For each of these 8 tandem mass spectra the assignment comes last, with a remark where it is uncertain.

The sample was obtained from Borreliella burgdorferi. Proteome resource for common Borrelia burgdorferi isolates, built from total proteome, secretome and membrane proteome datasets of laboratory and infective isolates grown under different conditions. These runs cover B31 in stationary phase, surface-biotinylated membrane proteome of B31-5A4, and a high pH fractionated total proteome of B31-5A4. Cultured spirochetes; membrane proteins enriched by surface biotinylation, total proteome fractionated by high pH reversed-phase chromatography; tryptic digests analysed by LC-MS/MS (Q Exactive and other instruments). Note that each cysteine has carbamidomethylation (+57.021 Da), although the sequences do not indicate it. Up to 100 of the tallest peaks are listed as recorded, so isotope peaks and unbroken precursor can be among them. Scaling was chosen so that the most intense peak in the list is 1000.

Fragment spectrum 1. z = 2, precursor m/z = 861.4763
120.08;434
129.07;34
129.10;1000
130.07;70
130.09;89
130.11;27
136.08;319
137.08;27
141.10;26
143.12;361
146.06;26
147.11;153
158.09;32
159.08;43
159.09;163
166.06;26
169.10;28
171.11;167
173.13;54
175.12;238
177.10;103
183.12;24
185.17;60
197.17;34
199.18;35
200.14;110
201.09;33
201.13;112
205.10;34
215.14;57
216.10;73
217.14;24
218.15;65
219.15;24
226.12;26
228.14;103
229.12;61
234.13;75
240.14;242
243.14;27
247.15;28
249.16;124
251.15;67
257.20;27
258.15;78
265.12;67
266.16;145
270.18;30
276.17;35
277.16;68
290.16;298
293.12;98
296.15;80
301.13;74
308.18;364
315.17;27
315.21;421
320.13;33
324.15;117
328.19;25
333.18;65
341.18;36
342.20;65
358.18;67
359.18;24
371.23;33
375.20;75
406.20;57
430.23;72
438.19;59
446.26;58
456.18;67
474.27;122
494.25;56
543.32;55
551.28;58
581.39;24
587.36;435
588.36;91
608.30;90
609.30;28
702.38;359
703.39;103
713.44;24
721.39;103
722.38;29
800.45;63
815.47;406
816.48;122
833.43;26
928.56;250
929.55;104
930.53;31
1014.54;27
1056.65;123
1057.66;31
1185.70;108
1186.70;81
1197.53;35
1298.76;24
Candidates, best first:
* [+42.0106]-KSLKNT[+79.9663]LLLDNVNK	95%
Bonds covered: 8 of 13; Order not shown by the fragments: K4-T6, L9-D10, N11-N13
Assigned peaks: 129.10 y_1-H2O, 130.09 y_1-NH3, 130.11 y_1-H2O 13C, 143.12 a_1, 147.11 y_1, 171.11 b_1, 240.14 b_2-H2O, 258.15 b_2, 342.20 LLD internal, 371.23 b_3, 474.27 y_4, 702.38 y_6, 703.39 y_6 13C, 815.47 y_7, 816.48 y_7 13C, 928.56 y_8, 929.55 y_8 13C

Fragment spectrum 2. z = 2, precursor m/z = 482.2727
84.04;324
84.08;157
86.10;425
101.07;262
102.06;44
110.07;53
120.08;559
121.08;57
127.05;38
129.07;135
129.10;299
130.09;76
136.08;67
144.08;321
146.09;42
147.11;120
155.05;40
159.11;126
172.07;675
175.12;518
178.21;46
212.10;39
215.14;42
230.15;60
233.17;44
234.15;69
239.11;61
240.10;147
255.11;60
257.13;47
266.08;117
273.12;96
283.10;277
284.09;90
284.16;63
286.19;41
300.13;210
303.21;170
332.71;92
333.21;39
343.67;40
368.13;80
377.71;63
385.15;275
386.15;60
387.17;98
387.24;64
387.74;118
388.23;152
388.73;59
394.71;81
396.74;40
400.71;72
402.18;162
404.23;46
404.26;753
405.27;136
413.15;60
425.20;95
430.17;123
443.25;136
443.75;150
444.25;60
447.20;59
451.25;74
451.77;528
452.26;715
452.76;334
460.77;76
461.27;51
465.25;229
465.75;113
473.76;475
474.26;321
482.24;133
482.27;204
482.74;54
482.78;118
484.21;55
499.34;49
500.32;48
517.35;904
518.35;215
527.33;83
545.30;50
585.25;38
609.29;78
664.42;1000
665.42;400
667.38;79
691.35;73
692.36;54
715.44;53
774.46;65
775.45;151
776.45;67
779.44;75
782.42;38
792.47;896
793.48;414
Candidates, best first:
* [+42.0106]-Q[+0.9840]QFLTKR	65%
* [+42.0106]-QQFLTKR as its M+1 isotope	25%
A deamidated peptide is hard to tell from a heavier isotope of the unmodified one.
Assigned peaks for the leading candidate: 84.04 Imm-Q-NH3, 84.08 Imm-K-NH3, 86.10 Imm-L/I, 101.07 Imm-Q, 120.08 Imm-F, 121.08 Imm-F 13C, 175.12 y_1, 215.14 LT internal, 230.15 TK internal, 286.19 y_2-NH3, 303.21 y_2, 332.71 y_5^2+, 333.21 y_5^2+ 13C, 387.24 y_3-NH3, 387.74 y_6-H2O^2+, 388.23 y_6-NH3^2+, 388.73 y_6-NH3^2+ 13C, 396.74 y_6^2+, 404.26 y_3, 405.27 y_3 13C, 482.27 precursor^2+, 482.78 precursor^2+ 13C, 499.34 y_4-H2O, 500.32 y_4-NH3, 517.35 y_4, 518.35 y_4 13C, 664.42 y_5, 665.42 y_5 13C, 774.46 y_6-H2O, 775.45 y_6-NH3, 776.45 y_6-NH3 13C, 792.47 y_6, 793.48 y_6 13C

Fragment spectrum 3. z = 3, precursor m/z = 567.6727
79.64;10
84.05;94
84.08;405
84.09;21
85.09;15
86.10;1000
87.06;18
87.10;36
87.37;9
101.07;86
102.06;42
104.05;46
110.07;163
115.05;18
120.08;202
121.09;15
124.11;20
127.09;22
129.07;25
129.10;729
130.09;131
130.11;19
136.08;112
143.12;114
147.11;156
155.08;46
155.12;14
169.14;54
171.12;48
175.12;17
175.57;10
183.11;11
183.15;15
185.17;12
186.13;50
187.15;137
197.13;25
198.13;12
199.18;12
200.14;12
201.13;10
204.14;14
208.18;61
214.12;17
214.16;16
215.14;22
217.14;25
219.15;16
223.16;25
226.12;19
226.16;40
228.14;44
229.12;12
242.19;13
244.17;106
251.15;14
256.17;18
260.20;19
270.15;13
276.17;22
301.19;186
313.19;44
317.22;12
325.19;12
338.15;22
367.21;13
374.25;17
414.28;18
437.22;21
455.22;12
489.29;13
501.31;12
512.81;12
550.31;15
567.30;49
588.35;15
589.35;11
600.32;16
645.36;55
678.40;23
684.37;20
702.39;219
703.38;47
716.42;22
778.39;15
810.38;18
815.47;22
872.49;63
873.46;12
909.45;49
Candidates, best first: unknown

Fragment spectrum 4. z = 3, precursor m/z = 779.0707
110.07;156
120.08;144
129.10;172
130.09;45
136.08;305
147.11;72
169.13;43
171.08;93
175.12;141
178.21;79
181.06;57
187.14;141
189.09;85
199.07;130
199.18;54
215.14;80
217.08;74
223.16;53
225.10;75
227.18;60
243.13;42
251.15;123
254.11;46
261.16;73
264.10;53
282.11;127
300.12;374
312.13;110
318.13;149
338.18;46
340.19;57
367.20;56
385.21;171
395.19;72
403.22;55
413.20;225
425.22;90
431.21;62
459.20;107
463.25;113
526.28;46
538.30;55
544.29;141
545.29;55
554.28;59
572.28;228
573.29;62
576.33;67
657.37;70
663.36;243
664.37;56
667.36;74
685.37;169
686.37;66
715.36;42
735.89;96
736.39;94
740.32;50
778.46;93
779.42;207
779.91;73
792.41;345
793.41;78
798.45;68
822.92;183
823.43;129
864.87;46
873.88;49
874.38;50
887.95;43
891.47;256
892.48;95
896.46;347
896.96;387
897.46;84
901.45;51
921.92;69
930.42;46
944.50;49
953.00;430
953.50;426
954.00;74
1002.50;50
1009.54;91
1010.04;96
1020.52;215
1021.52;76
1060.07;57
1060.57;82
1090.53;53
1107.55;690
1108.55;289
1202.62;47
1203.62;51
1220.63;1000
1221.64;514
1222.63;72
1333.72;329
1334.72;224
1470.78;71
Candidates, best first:
* ESTILFSSHILSEVESICKR	99%
Bonds covered: 16 of 19; Order not shown by the fragments: E1-S2, C18-K19
Assigned peaks: 110.07 Imm-H, 120.08 Imm-F, 175.12 y_1, 187.14 TI-CO internal, 189.09 a_2, 199.07 b_2-H2O, 199.18 IL-CO internal, 215.14 TI internal, 217.08 b_2, 223.16 HI-CO internal, 225.10 SH internal, 227.18 IL internal, 251.15 HI internal, 261.16 LF internal, 300.12 b_3-H2O, 312.13 SSH internal, 318.13 b_3, 338.18 SHI internal, 413.20 b_4-H2O, 425.22 SSHI internal, 459.20 FSSH internal, 463.25 y_3, 526.28 b_5-H2O, 554.28 y_9^2+, 576.33 y_4, 663.36 y_5, 664.37 y_5 13C, 667.36 y_11^2+, 735.89 y_12^2+, 736.39 y_12^2+ 13C, 792.41 y_6, 793.41 y_6 13C, 822.92 y_14^2+, 823.43 y_14^2+ 13C, 887.95 y_15-NH3^2+, 891.47 y_7, 892.48 y_7 13C, 896.46 y_15^2+, 896.96 y_15^2+ 13C, 897.46 y_15^2+ 13C2, 953.00 y_16^2+, 953.50 y_16^2+ 13C, 954.00 y_16^2+ 13C2, 1009.54 y_17^2+, 1010.04 y_17^2+ 13C, 1020.52 y_8, 1021.52 y_8 13C, 1060.07 y_18^2+, 1060.57 y_18^2+ 13C, 1107.55 y_9, 1108.55 y_9 13C, 1202.62 y_10-H2O, 1203.62 y_10-NH3, 1220.63 y_10, 1221.64 y_10 13C, 1222.63 y_10 13C2, 1333.72 y_11, 1334.72 y_11 13C, 1470.78 y_12

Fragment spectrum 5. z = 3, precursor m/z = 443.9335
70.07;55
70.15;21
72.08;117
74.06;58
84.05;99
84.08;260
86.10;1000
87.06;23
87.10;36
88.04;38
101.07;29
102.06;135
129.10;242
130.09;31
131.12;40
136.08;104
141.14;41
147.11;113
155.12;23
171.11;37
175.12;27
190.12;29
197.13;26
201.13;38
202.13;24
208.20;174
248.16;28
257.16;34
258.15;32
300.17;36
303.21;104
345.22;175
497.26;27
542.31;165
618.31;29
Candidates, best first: not identified

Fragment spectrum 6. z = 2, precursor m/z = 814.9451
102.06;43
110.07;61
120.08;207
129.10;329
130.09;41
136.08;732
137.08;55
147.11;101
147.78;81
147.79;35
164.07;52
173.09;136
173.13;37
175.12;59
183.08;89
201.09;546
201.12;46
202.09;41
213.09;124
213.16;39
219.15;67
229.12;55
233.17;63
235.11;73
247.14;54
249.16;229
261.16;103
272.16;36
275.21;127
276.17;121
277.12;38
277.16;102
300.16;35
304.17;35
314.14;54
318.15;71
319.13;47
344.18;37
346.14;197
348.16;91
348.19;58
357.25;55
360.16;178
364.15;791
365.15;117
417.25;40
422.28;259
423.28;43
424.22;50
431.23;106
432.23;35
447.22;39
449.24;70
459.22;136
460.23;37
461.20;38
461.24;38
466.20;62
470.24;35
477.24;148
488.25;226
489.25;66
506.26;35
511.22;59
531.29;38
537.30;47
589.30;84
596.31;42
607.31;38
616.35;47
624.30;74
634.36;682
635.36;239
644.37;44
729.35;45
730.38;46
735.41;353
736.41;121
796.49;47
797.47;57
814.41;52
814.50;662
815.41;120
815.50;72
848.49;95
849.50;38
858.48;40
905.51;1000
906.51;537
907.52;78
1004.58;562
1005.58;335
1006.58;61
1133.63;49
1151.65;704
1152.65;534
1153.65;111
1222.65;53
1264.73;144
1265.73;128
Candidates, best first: no peptide assigned

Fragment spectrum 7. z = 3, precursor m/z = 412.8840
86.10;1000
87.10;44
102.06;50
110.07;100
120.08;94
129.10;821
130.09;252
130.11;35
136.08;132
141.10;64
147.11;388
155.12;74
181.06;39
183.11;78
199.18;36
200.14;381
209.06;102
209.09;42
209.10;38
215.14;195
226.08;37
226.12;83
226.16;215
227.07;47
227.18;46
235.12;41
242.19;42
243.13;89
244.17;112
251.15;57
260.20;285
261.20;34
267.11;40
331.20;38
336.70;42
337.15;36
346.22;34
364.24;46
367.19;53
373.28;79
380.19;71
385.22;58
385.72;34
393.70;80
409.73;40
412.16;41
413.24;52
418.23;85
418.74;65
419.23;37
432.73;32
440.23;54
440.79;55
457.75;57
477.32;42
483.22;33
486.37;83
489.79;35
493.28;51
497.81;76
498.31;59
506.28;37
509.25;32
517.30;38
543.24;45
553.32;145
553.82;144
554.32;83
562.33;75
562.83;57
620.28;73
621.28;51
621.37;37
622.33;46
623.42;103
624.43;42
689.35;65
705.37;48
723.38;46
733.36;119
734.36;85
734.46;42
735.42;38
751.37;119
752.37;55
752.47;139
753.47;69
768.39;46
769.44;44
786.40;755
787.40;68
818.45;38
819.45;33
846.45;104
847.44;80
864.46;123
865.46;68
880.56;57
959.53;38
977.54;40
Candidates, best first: no confident match

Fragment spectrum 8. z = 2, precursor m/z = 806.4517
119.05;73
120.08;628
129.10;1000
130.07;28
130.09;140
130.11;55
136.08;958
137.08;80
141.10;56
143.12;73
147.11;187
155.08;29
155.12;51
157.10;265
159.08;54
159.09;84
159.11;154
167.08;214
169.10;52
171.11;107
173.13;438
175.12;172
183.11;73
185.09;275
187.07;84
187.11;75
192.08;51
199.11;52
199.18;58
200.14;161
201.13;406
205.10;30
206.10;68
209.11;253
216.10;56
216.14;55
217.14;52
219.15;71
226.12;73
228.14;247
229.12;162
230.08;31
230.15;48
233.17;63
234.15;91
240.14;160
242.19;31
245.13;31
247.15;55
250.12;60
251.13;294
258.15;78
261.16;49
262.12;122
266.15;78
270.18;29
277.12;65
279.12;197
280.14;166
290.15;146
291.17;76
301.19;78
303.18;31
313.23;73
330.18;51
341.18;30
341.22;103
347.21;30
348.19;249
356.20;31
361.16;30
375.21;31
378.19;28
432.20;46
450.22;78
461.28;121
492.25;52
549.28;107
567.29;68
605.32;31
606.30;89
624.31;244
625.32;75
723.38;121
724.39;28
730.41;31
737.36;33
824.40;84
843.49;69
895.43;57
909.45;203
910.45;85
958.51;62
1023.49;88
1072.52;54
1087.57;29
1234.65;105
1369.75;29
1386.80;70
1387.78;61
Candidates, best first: no reliable match